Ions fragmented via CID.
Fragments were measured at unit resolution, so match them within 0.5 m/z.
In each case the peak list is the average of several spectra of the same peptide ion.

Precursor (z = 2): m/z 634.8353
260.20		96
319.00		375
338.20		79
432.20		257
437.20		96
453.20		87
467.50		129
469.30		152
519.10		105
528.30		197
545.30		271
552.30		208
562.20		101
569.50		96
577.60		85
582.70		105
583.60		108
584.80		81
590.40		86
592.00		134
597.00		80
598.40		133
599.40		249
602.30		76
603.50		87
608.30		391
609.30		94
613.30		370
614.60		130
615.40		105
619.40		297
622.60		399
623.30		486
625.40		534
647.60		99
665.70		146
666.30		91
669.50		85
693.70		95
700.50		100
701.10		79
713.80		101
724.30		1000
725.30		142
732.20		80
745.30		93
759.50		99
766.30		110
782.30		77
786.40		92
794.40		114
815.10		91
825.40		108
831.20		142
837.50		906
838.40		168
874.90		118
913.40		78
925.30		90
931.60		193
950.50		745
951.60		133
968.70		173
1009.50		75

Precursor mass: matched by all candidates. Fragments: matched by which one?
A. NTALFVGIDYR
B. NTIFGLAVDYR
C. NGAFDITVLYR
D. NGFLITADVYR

D. Matched b and y ions per candidate: 5 for A, 6 for B, 3 for C and 12 for D.

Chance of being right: 0.99
Labelled peaks: 338.20: y2; 437.20: y3; 552.30: y4; 623.30: y5; 724.30: y6; 837.50: y7; 950.50: y8; 319.00: b3; 432.20: b4; 545.30: b5; 931.60: b9; 528.30: b5-NH3; 913.40: b9-H2O; 625.40: precursor-H2O²⁺; 725.30: y6 iso1; 838.40: y7 iso1; 951.60: y8 iso1